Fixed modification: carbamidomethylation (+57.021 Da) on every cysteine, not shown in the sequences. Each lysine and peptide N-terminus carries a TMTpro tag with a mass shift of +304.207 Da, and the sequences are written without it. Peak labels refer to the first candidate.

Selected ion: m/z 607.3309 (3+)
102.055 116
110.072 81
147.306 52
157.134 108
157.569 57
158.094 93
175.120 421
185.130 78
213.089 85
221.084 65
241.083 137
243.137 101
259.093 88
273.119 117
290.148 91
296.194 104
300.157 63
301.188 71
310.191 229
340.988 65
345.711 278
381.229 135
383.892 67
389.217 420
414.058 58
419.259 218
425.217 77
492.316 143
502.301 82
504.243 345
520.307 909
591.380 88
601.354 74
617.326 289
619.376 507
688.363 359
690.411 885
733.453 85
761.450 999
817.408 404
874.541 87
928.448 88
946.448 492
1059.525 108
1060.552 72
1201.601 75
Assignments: y1 +R (175.120); y2 +D (290.148); y3 +V (389.217); y4 +D (504.243); y5 +L (617.326); y6 +A (688.363); y7 +E (817.408); y8 +E (946.448); y9 +I (1059.525); y11 +AA (1201.601); b1 +N (419.259); b2 +T (520.307); b3 +V (619.376); b4 +A (690.411); b5 +A (761.450); b6 +I (874.541); y1-NH3 (158.094); y2-NH3 (273.119); y5-H2O++ (300.157); y8-H2O (928.448); b2-H2O (502.301); a2 (492.316); a3 (591.380); a5 (733.453); AI-CO internal (157.134); AI internal (185.130); EE-H2O internal (241.083); IE internal (243.137); EE internal (259.093); immonium E (102.055)
Possible peptides:
1. NTVAAIEEALDVDR | confident
Mods: only the fixed ones
Chemical formula: C71[13C]7H131N19[15N]2O28
Calculated mass: 1818.9648 Da
Error: +3.3 ppm
Bond coverage: 13 of 13
From protein: Arf-GAP with SH3 domain, ANK repeat and PH domain-containing protein 2 (Asap2, Q7SIG6)
Location: 35-48
Organism: Mus musculus
Precursor neutral mass: 1818.971 Da
Stretches of unproven order: none

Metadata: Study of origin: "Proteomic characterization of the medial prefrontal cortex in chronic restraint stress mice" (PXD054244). Taxon: Mus musculus. Recorded for this sample: material: medial prefrontal cortex. Cleavage enzyme: trypsin. Spectra were acquired on Orbitrap Fusion Lumos.